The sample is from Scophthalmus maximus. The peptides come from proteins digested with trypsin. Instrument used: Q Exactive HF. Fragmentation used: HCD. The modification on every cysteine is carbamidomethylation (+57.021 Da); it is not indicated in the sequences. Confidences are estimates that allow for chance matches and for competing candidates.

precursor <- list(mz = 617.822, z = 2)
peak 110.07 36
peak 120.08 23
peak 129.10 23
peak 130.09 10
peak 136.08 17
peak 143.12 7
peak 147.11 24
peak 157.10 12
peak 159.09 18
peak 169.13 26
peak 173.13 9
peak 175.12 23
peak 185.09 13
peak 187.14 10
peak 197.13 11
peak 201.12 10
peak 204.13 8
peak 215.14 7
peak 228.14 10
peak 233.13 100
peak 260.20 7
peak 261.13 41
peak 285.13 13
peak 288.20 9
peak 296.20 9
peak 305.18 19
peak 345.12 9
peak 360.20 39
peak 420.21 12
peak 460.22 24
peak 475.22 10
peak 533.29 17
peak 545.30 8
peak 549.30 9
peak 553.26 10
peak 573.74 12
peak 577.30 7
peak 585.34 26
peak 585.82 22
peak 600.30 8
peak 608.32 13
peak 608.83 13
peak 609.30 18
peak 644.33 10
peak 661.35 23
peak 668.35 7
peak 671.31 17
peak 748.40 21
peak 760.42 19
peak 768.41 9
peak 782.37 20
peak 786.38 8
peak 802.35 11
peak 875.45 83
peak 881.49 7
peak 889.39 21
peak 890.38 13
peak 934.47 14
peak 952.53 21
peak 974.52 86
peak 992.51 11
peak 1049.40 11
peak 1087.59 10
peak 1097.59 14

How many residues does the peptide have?
Number of residues: 11.

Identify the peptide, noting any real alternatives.
  M[Oxidation]LVDVQLDTGK - 99%

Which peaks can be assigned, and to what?
mz,ion
129.10,y_1-18
130.09,y_1-17
147.11,y_1
197.13,b_2-64
204.13,y_2
228.14,int(VQ)
233.13,a_2
261.13,b_2
296.20,b_3-64
305.18,y_3
360.20,b_3
420.21,y_4
475.22,b_4
533.29,y_5
585.82,parent-64^2+
644.33,y_6-17
661.35,y_6
760.42,y_7
875.45,y_8
974.52,y_9
1087.59,y_10

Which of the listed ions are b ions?
b2, b3 and b4.

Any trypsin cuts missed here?
There are none.